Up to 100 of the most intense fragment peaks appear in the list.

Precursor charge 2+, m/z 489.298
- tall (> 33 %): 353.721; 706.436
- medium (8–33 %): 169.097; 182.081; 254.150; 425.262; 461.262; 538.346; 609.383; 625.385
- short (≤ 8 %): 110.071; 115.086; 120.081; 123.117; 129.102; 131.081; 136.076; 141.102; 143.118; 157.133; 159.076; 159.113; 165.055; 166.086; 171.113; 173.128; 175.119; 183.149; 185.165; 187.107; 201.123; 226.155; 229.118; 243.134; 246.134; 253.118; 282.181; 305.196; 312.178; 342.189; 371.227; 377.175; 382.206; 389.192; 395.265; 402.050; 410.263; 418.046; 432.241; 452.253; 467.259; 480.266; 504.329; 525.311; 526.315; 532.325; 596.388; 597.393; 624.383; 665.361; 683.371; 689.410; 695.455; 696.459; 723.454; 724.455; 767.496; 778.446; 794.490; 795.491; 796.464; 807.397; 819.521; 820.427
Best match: ASLPAIIHR
Estimated confidence: confident, 99%
PTMs: none | Elemental formula: C44H76N14O11 | Monoisotopic mass: 976.5818 Da | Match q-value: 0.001
Peak assignments: 110.071 = imm. H | 131.081 = a2 | 141.102 = int(PA-CO) | 159.076 = b2 | 169.097 = int(PA) | 173.128 = int(SL-CO) | 175.119 = y1 | 201.123 = int(SL) | 254.150 = b3-H2O | 282.181 = int(LPA) | 305.196 = y5^2 | 312.178 = y2 | 353.721 = y6^2 | 395.265 = int(LPAI) | 410.263 = y7^2 | 425.262 = y3 | 532.325 = int(PAIIH) | 538.346 = y4 | 609.383 = y5 | 689.410 = y6-NH3 | 706.436 = y6 | 819.521 = y7

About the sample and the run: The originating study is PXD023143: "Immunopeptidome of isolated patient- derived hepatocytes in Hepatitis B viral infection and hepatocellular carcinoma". Sample from Homo sapiens. Experimental condition: extract: HLA-I bound peptides (immunoprecipitation). Was there a digestion step? No, the peptides were measured without protease treatment. Instrument and fragmentation method: Orbitrap Fusion Lumos, HCD.